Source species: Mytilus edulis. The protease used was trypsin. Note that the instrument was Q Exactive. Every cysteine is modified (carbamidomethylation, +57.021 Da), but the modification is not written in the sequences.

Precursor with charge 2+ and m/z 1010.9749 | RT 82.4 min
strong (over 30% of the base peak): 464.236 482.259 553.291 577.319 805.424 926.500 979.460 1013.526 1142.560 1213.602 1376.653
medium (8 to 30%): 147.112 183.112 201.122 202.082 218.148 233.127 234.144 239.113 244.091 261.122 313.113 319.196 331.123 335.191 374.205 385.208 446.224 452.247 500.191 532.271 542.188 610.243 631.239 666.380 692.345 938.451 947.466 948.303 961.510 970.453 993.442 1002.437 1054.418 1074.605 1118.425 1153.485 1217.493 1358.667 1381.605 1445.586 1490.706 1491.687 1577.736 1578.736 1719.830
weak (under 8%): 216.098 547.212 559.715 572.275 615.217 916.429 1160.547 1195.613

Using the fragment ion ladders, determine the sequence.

From precursor m/z 1010.9749 and charge 2+, the neutral mass comes to 2019.935 Da.

The y-ion series, read from the C-terminus, with a start of 19.018 (water plus a proton):
y1 147.112: +128.094 = K
y2 218.148: +71.036 = A
y3 319.196: +101.048 = T
y4 482.259: +163.063 = Y
y5 553.291: +71.032 = A
y6 666.380: +113.089 = L/I
y8 926.500: +260.120 = a gap consistent with L/I + M(+15.99), or P + Y
y9 1013.526: +87.026 = S
y10 1142.560: +129.034 = E
y11 1213.602: +71.042 = A
y12 1376.653: +163.051 = Y
y13 1490.706: +114.053 = N
y14 1577.736: +87.030 = S
Beyond the last y ion, up to the whole peptide (MH+): 443.21 = a gap (residues unknown)

From these steps alone: [443.21]SNYAES[260.120]LAYTAK. Mass does not tell L from I, so L stands for either.

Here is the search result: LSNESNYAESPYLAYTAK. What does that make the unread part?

- LSNE: calculated 443.202, observed 443.21
- PY: calculated 260.116, observed 260.120
The whole peptide comes to 2019.943 Da, against 2019.935 measured.

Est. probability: 99%
Peaks accounted for: 1213.602 [y11], 926.500 [y8], 1013.526 [y9], 1376.653 [y12], 553.291 [y5], 1142.560 [y10], 482.259 [y4], 374.205 [PYL internal], 1578.736 [y14 iso1], 319.196 [y3], 331.123 [SNE internal], 1577.736 [y14], 202.082 [SN internal], 244.091 [NE internal], 313.113 [SNE-H2O internal], 147.112 [y1], 1490.706 [y13], 261.122 [PY internal], 233.127 [PY-CO internal], 666.380 [y6], 201.122 [b2], 218.148 [y2], 183.112 [b2-H2O], 1358.667 [y12-H2O], 216.098 [NE-CO internal]